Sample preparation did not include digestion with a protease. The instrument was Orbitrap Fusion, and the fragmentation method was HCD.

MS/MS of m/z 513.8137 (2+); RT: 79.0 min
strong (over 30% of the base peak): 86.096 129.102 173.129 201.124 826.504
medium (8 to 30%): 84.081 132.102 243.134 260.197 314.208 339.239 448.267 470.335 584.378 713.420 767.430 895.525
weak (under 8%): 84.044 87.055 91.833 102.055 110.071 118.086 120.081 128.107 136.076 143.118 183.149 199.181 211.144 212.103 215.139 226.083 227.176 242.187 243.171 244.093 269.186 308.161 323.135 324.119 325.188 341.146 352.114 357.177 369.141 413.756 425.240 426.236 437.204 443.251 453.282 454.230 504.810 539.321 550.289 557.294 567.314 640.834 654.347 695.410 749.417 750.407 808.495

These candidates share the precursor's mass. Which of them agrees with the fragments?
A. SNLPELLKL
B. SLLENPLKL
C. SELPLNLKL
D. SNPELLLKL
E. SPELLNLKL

B. For the b and y ions, the match counts are 6 for A, 15 for B, 6 for C, 6 for D and 6 for E.

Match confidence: 0.99
Fragment annotation:
mz,ion
84.044,imm(E-H2O)
84.081,imm(K-NH3)
86.096,imm(L/I)
87.055,imm(N)
102.055,imm(E)
132.102,y1
173.129,a2
183.149,int. PL-CO
199.181,int. LL-CO
201.124,b2
211.144,int. PL
212.103,int. NP
215.139,int. LE-CO
226.083,int. EN-H2O
227.176,int. LL
242.187,y2-H2O
243.134,int. LE
243.171,y2-NH3
244.093,int. EN
260.197,y2
314.208,b3
323.135,int. ENP-H2O
325.188,int. NPL
339.239,int. PLK
341.146,int. ENP
357.177,int. LEN
413.756,y7²⁺
425.240,b4-H2O
443.251,b4
448.267,b8²⁺
453.282,int. NPLK
454.230,int. LENP
470.335,y4
504.810,precursor-H2O²⁺
557.294,b5
584.378,y5
654.347,b6
695.410,y6-H2O
713.420,y6
749.417,b7-H2O
750.407,b7-NH3
767.430,b7
808.495,y7-H2O
826.504,y7
895.525,b8